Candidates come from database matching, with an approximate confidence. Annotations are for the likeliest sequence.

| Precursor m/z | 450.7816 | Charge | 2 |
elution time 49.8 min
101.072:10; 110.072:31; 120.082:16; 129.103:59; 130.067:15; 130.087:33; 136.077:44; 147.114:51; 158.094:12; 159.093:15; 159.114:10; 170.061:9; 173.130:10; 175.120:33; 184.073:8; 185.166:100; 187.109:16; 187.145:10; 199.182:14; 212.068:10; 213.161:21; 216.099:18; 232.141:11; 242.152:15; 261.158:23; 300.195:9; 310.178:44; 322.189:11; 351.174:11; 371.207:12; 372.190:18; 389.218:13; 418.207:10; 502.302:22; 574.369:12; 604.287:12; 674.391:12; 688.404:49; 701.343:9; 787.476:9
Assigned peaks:
101.072 immonium Q
129.103 y1-H2O
130.087 y1-NH3
147.114 y1
159.114 int. VS-CO
185.166 a2
187.109 int. VS
213.161 b2
242.152 int. IQ
261.158 y2
300.195 b3
371.207 y3-H2O
372.190 y3-NH3
389.218 y3
502.302 y4
688.404 y6
787.476 y7
ID: LVSVIQNK
Assignment confidence: high, 99%
Modifications: none
Chemical formula: C40H73N11O12
Theoretical neutral mass: 899.5440 Da
Explained intensity: 55%
Bond coverage: 7 of 7
Observed mass: 899.549 Da

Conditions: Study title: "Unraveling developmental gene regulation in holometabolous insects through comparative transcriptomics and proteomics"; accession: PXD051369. Sample: Bombyx mori. Recorded for this sample: material: whole animal; time: egg, freshly laid (white); stage: egg. Peptides were produced with trypsin as the protease. MS2 spectra: HCD, acquired on Orbitrap Exploris 480.